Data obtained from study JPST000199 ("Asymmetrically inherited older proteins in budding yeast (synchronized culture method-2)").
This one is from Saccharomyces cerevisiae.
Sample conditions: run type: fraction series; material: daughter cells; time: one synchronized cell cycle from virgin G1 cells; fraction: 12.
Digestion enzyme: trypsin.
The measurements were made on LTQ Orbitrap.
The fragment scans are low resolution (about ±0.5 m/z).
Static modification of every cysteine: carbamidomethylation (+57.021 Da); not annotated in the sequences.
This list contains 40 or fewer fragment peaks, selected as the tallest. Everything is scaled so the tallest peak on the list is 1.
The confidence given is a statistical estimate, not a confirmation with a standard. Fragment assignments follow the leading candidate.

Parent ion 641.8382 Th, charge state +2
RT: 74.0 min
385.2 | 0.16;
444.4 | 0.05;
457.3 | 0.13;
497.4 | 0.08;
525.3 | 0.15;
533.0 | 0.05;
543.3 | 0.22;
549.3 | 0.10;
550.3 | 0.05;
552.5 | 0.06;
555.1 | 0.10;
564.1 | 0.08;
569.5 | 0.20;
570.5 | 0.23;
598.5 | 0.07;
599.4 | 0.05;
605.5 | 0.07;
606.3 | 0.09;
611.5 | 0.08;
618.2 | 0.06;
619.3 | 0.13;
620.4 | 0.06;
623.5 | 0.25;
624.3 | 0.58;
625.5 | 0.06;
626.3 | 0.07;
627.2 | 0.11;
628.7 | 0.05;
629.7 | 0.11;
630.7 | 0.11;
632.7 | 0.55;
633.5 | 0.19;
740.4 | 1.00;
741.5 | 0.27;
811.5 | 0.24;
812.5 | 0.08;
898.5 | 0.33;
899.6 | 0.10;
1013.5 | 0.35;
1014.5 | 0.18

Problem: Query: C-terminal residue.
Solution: K, that is, lysine.

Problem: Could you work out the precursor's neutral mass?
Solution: Take the m/z, subtract 1.00728, multiply what remains by 2, and you get 1281.662 Da.

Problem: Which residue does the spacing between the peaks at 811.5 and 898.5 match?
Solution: A difference of 87.0 is observed; it matches serine (S), residue mass 87.0.

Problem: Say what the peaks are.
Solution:
457.3 → y3+
740.4 → y6+
811.5 → y7+
898.5 → y8+
1013.5 → y9+
385.2 → b4+
543.3 → b6+
626.3 → y5-NH3+
525.3 → b6-H2O+
444.4 → a5+
632.7 → prec-H2O++
741.5 → y6+ isotope
812.5 → y7+ isotope
899.6 → y8+ isotope
1014.5 → y9+ isotope

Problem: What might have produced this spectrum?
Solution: VGIDSAPSVFYK (99%)

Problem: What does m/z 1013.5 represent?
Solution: m/z 1013.5 is identified as y9+, representing the last 9 residues (DSAPSVFYK), charge 1+.